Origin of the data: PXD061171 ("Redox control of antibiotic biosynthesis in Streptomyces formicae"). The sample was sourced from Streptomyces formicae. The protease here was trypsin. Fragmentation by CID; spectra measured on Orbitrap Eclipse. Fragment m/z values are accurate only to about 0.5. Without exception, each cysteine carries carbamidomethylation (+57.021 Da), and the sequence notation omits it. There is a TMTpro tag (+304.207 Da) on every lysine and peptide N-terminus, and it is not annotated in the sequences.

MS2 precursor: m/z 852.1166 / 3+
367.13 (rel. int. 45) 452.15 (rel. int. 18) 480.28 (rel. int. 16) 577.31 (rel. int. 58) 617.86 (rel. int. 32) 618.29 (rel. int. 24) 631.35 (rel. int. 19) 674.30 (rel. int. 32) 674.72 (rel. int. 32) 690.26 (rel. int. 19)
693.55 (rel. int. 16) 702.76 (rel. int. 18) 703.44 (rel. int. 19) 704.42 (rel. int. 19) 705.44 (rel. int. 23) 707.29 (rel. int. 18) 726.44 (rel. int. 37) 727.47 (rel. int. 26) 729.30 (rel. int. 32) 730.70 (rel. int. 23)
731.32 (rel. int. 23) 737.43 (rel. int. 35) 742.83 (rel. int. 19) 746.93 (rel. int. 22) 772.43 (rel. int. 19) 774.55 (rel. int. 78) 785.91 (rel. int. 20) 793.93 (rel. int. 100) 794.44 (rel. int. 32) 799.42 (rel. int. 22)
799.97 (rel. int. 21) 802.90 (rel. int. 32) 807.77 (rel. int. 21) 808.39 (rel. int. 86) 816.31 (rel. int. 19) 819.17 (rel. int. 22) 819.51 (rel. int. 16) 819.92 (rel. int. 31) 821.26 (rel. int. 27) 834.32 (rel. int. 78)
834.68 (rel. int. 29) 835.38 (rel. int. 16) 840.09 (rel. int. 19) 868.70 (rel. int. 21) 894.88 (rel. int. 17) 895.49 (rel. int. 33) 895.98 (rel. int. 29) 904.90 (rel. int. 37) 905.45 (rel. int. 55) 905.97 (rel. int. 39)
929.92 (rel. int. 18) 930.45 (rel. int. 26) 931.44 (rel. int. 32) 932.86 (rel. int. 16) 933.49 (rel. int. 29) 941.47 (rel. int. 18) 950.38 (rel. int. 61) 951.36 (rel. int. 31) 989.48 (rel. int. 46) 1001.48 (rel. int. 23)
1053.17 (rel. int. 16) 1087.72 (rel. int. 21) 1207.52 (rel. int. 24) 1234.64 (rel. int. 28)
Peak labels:
- 577.31: y4
- 690.26: y5
- 819.51: y6
- 950.38: y7
- 1207.52: y10
- 703.44: b4
- 774.55: b5
- 1087.72: b8
- 1234.64: b9
- 674.72: b10^2+
- 802.90: b13^2+
- 868.70: b14^2+
- 989.48: b16^2+
- 737.43: b12-H2O^2+
- 933.49: y7-NH3 or b15^2+
- 951.36: y7 13C
Assignment: ATILAPSEFIGSIMELCQNR [0.90]
Modifications: only the fixed ones
Chemical formula: C105[13C]7H185N27[15N]2O34S2
Monoisotopic mass: 2553.3256 Da
Share of listed intensity explained: 28%
Bond coverage: 9 of 19
Protein match: Elongation factor 4 (lepA, A0ABY3WZA8)
Protein positions: 424-443
Species: Streptomyces formicae
Neutral mass: 2553.328 Da